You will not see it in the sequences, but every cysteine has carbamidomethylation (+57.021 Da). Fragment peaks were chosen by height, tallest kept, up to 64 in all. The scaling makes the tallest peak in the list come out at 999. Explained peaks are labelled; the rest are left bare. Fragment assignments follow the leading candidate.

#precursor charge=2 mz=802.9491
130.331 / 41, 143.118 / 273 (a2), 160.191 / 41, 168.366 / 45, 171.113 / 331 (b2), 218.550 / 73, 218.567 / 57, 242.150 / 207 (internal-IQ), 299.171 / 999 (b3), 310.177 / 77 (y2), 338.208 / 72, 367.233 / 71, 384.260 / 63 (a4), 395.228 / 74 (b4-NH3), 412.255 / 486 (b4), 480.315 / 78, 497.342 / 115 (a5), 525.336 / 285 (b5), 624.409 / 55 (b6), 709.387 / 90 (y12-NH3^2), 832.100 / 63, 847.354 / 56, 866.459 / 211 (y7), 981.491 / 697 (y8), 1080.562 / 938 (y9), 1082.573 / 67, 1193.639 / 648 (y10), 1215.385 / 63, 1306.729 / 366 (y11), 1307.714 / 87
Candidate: GIQLLVDDLNTLYK (very high)
PTMs: none | Theoretical neutral mass: 1603.8821 Da | Error: +0.9 ppm | Matched intensity: 88% | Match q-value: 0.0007 | Observed mass: 1603.884 Da | Stretches of unproven order: G1-I2, D8-L12, Y13-K14

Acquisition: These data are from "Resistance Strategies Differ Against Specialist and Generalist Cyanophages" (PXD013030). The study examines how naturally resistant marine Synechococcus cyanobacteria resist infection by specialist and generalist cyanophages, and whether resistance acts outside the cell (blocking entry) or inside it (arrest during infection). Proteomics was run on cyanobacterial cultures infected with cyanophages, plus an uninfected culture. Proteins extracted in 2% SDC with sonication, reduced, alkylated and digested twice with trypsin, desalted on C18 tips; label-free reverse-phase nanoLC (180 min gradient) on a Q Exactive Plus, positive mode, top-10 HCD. Recorded for this sample: organism: Synechococcus; treatment: cyanophage infection. Digestion was done with trypsin. Fragmentation = HCD.